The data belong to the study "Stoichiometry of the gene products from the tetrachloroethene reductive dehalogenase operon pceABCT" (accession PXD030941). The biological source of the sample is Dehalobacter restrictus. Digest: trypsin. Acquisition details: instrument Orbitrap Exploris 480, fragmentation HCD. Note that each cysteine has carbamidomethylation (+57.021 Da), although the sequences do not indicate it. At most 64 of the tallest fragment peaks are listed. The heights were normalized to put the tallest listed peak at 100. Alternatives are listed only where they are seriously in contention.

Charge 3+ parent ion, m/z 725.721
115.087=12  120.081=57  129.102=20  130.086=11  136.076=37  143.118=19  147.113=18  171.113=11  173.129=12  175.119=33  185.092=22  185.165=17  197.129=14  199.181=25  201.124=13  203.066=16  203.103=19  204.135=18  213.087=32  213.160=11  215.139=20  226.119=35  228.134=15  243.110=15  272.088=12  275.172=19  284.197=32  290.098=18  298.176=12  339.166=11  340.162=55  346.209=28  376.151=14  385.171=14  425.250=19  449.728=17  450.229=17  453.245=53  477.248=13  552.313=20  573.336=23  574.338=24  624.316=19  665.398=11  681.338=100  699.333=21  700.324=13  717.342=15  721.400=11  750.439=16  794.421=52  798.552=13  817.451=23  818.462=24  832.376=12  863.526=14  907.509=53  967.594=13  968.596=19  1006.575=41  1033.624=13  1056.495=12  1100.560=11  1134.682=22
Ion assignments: 681.338 is y7, 120.081 is Imm-F, 340.162 is int PQN, 453.245 is int IPQN, 907.509 is y9, 794.421 is y8, 1006.575 is y10, 284.197 is int LIG, 346.209 is y4, 699.333 is b7-H2O, 129.102 is y1-H2O, 552.313 is int PQNIV, 275.172 is y3, 624.316 is y6, 290.098 is b3, 147.113 is y1, 204.135 is y2, 203.066 is b2, 717.342 is b7, 385.171 is b4-H2O, 477.248 is y5, 272.088 is b3-H2O, 298.176 is int SIP, 1056.495 is b10, 721.400 is y14-NH3(2+), 130.086 is y1-NH3, 665.398 is int PQNIVL
Likeliest peptide: SDSLNSIPQNIVLIGFMAAGK
P(correct): 0.99
Modifications: none; Cleavages seen: 14 of 20; Source protein: Shikimate kinase (aroK, A0A857DIN0); Protein's organism: Dehalobacter restrictus; Order not shown by the fragments: S1-D2, L4-I7, P8-N10